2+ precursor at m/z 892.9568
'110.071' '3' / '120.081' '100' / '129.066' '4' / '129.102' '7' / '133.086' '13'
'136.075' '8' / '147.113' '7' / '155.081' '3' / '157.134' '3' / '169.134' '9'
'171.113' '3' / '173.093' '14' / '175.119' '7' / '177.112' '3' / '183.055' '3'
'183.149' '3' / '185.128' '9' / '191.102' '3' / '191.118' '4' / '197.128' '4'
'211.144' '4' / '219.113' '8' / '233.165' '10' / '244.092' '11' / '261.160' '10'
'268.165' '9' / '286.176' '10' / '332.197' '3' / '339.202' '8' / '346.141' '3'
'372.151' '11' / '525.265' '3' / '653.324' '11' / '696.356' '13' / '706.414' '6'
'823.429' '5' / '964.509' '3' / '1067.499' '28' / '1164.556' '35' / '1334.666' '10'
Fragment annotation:
191.10 y2 +AT
129.07 b2 +GA
372.15 b5 +AGD
653.32 b8 +PLA
823.43 b10 +GI
1067.50 b12 +ED
1164.56 b13 +P
1334.67 b15 +VA
173.09 y2-H2O
286.18 y3-H2O
157.13 int LA-CO
169.13 int PV-CO
171.11 int GI
183.15 int PL-CO
185.13 int LA
191.12 int AF-CO
197.13 int PV
211.14 int PL
219.11 int AF
233.17 int FL-CO
244.09 int AGD
261.16 int FL
268.17 int PVA
332.20 int AFL
339.20 int PLAG
120.08 immonium F
Peptide: GAAGDPLAGIEDPVAFLAT
Posterior probability: 0.90
Modified residues: none
Chemical formula: C80H125N19O27
Precursor mass error: -0.1 ppm
Share of listed intensity explained: 80%
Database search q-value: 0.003
Peptide ends: one end was not made by the enzyme
Stretches of unproven order: G1-A2, A3-D5, P6-A8, G9-I10, E11-D12, V14-A15, F16-L17, A18-T19

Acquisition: The study's record names Spodoptera frugiperda and Trichoplusia ni. Recorded for this sample: strain: Sf21; material: cells; extract: tryptic peptides, high pH reversed-phase prefractionated; method: MaxQuant Andromeda peak list, HCD FTMS. Digestion of the proteins employed trypsin. Processing: isotope clusters collapsed and converted to charge 1; other peaks left as measured.